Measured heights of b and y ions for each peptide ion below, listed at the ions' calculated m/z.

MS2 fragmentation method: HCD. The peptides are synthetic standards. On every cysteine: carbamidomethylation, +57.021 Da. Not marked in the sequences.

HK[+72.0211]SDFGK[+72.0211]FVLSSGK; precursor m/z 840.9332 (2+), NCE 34
147.1128/129 y1
204.1343/272 y2
291.1663/370 y3
338.1823/999 b2
369.2133/13 y7(2+)
378.1983/639 y4
425.2143/64 b3
472.7272/134 b7(2+)
491.2824/430 y5
540.2413/142 b4
546.2615/95 b8(2+)
590.3508/216 y6
595.7957/27 b9(2+)
687.3097/100 b5
695.8537/16 b11(2+)
737.4192/182 y7
744.3311/80 b6
937.5353/44 y8
944.4472/445 b7
994.5568/143 y9
1091.5156/416 b8
1141.6252/137 y10
1190.5841/307 b9
1256.6521/103 y11
1303.6681/153 b10
1343.6842/482 y12
1390.7002/50 b11
1534.7537/27 b13
1543.8003/144 y13

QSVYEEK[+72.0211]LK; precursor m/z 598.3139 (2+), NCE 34
147.1128/188 y1
216.0979/143 b2
260.1969/188 y2
315.1663/74 b3
441.2344/56 y6(2+)
460.3130/316 y3
589.3555/460 y4
718.3981/710 y5
881.4615/999 y6
980.5299/352 y7
1049.5150/20 b8
1067.5619/204 y8

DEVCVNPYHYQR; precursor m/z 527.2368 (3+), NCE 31
175.1190/942 y1
245.0768/999 b2
303.1775/217 y2
344.1452/93 b3
432.2116/135 y6(2+)
466.2408/390 y3
489.2330/464 y7(2+)
538.7672/249 y8(2+)
603.2443/8 b5
603.2997/402 y4
618.7826/494 y9(2+)
668.3168/257 y10(2+)
732.8381/43 y11(2+)
766.3631/22 y5
814.3400/59 b7
863.4158/261 y6
977.4588/348 y7
1076.5272/107 y8

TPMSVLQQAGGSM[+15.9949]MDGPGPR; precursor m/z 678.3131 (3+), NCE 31
165.1002/26 y3(2+)
175.1190/282 y1
199.1077/129 b2
213.6266/18 y4(2+)
272.1717/256 y2
417.1802/102 b4
426.2459/111 y4
438.6888/50 y8(2+)
482.2048/23 y9(2+)
483.2674/999 y5
516.2487/164 b5
598.2944/563 y6
629.3327/258 b6
729.3348/448 y7
757.3913/244 b7
876.3702/172 y8
885.4499/159 b8
956.4870/269 b9
963.4023/17 y9
1020.4237/141 y10
1070.5299/19 b11
1077.4452/290 y11
1148.4823/43 y12

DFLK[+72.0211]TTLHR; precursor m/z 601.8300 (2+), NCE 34
175.1190/742 y1
263.1026/465 b2
312.1779/174 y2
376.1867/61 b3
414.2403/108 y6(2+)
425.2619/76 y3
470.7823/91 y7(2+)
526.3096/260 y4
576.3028/43 b4
627.3573/999 y5
827.4734/799 y6
940.5574/391 y7

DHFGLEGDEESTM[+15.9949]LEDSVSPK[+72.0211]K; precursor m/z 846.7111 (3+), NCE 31
127.0502/28 b2(2+)
147.1128/483 y1
229.0951/48 b4(2+)
253.0931/247 b2
347.2289/131 y2
350.1585/91 b6(2+)
400.1616/136 b3
444.2816/999 y3
457.1830/121 b4
500.7040/91 b9(2+)
531.3137/990 y4
565.2253/54 b10(2+)
570.2671/391 b5
608.7413/58 b11(2+)
611.3052/270 y10(2+)
630.3821/151 y5
699.3097/278 b6
705.3450/186 y12(2+)
717.4141/292 y6
732.7828/48 b13(2+)
756.3311/276 b7
789.3248/66 b14(2+)
832.4411/690 y7
871.3581/290 b8
961.4836/216 y8
1000.4007/161 b9
1004.4099/49 b18(2+)
1069.9860/53 y19(2+)
1074.5677/235 y9
1129.4432/298 b10
1216.4753/110 b11
1221.6031/83 y10
1317.5229/15 b12
1322.6508/68 y11
1464.5583/106 b13

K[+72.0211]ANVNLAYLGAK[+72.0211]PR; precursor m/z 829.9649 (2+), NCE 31
175.1190/116 y1
272.1605/790 b2
386.2034/816 b3
472.2878/153 y3
485.2718/283 b4
530.2953/7 b9(2+)
543.3250/79 y4
587.8326/9 y10(2+)
594.3246/2 b11(2+)
599.3148/132 b5
600.3464/686 y5
712.3988/73 b6
713.4304/472 y6
783.4359/89 b7
876.4938/745 y7
946.4993/63 b8
947.5309/999 y8
1059.5834/17 b9
1060.6150/350 y9
1116.6047/27 b10
1174.6578/884 y10
1273.7263/207 y11
1387.7579/235 b12
1387.7692/235 y12
1458.8064/86 y13

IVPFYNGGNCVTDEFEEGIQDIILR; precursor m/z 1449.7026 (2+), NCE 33
175.1190/879 y1
288.2030/560 y2
401.2871/522 y3
514.3712/698 y4
629.3981/491 y5
757.4567/642 y6
870.5407/278 y7
927.5622/999 y8
1056.6047/499 y9
1185.6473/376 y10
1332.7158/464 y11
1461.7584/384 y12
1576.7853/310 y13
1677.8330/459 y14

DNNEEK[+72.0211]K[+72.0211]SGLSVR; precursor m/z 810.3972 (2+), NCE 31
175.1190/21 y1
230.0771/11 b2
274.1874/10 y2
344.1201/13 b3
361.2194/23 y3
473.1627/10 b4
474.3035/10 y4
531.3250/17 y5
573.7491/230 b9(2+)
602.2053/13 b5
618.3569/59 y6
723.3414/5 b12(2+)
802.3214/8 b6
818.4730/40 y7
1018.5891/27 y8
1146.4910/999 b9
1147.6317/14 y9
1276.6743/3 y10